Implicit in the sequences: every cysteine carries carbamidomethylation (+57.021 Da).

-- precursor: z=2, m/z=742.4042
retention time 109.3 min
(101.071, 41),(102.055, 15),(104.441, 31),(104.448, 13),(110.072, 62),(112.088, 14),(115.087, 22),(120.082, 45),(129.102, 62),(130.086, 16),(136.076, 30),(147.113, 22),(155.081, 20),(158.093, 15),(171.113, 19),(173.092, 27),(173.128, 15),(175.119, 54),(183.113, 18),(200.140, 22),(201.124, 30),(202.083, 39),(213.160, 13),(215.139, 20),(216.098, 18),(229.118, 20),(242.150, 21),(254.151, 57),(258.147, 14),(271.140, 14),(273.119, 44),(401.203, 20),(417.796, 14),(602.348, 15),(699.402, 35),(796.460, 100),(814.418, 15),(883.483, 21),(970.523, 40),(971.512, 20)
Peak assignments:
147.113: y1+ +K
602.348: y6+
699.402: y7+ +P
796.460: y8+ +P
883.483: y9+ +S
970.523: y10+ +S
173.092: b2+ +AT
401.203: b4+ +VE
129.102: y1-H2O+
130.086: y1-NH3+
200.140: y2-H2O+
201.124: y2-NH3+
155.081: b2-H2O+
254.151: b3-H2O+
258.147: int. SVA
102.055: Imm-E
Putative peptide: ATVEISSPPPTSVAK
Match confidence: 0.99
Mods: none | Formula: C65H110N16O23 | Precursor error: +0.6 ppm | Matched intensity: 46% | Cleavages seen: 8 of 14 | Protein match: Filamentous hemagglutinin/adhesin (fhaB, A0A0H3LWR4) | Protein positions: 3358-3372 | Measured neutral mass: 1482.794 Da | Order taken from the database: A1-T2, V3-E4, P10-A14

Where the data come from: The sample comes from Bordetella bronchiseptica. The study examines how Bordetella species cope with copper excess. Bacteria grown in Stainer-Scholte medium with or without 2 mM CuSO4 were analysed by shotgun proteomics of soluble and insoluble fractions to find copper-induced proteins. Conditions of this sample: material: cells; medium: Stainer-Scholte medium. The digest was prepared with trypsin. Instrument | Q Exactive.